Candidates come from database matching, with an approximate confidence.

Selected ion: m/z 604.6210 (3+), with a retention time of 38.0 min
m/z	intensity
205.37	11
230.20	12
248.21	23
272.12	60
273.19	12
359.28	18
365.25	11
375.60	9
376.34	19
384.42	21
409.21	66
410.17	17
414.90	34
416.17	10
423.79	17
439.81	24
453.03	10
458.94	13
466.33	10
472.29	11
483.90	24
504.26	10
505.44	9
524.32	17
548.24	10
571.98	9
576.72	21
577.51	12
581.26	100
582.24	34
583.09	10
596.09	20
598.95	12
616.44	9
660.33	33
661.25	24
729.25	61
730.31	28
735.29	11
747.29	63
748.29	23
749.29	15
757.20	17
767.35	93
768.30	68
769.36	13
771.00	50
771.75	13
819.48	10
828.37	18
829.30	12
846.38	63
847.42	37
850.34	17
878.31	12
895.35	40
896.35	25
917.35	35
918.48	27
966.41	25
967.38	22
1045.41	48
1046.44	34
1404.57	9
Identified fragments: 272.12 = y2, 409.21 = y3, 205.37 = y3²⁺, 581.26 = y5, 767.35 = y6, 895.35 = y7, 966.41 = y8, 483.90 = y8²⁺, 576.72 = y10²⁺, 466.33 = y12³⁺, 416.17 = b2, 660.33 = b4, 747.29 = b5, 846.38 = b6, 917.35 = b7, 1045.41 = b8, 616.44 = b9²⁺, 771.00 = b12²⁺, 819.48 = b13²⁺, 878.31 = y7-NH3, 729.25 = b5-H2O, 828.37 = b6-H2O, 524.32 = y4 or y9-H2O²⁺, 598.95 = p-H2O³⁺, 410.17 = y3 isotope, 582.24 = y5 isotope, 730.31 = b5-H2O isotope, 748.29 = b5 isotope, 829.30 = b6-H2O isotope, 847.42 = b6 isotope, 896.35 = y7 isotope, 1046.44 = b8 isotope
Candidates:
1. [TMT6plex]-GEEDSVAQWGDHPR: 99%
Bond coverage: 10 of 13 | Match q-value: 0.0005 | Observed mass: 1810.841 Da | Residues whose order the peaks leave open: G1-E2, E3-D4, G10-D11

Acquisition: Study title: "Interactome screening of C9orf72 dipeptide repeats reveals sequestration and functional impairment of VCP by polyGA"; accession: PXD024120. The material is from Homo sapiens. The study maps the proximity interactomes of the five C9orf72 dipeptide repeat proteins (polyGA, polyGR, polyPR, polyPA, polyGP; 125 repeats) fused to BioID2 and overexpressed in HEK293T cells, compared with BioID2 alone. Biotinylated proteins were pulled down with streptavidin and quantified in triplicate by TMT multiplexing, and the polyGA–VCP interaction was followed up. Experimental condition: strain: HEK293T; material: cells; extract: streptavidin pull-down of biotinylated proteins; mixed conditions: BioID2 alone, BioID2-polyGP, -polyGA, -polyPA, -polyGR, -polyPR, pools. Proteins were subjected to digestion with trypsin. MS instrument: Orbitrap Fusion Lumos | fragmentation: CID. Fragment m/z values are accurate only to about 0.5.